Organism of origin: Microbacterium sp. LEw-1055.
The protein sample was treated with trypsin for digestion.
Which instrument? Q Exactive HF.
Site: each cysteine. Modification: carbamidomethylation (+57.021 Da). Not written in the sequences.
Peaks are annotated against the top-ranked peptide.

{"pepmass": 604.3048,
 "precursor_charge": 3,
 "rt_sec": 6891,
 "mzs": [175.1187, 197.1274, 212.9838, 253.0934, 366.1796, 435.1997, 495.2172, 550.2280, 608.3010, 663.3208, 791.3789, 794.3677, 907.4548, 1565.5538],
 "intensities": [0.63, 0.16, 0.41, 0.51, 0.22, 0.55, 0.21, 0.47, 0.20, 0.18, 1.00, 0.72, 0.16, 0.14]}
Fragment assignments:
175.1187,y1+
435.1997,y3+
550.2280,y4+
663.3208,y5+
791.3789,y7+
253.0934,b2+
366.1796,b3+
495.2172,b4+
608.3010,b5+
794.3677,b7+
907.4548,b8+
Ranking: {"DHLELGELLGAIDMER": "75%", "DHLEIGELLGAIDMER": "20%"}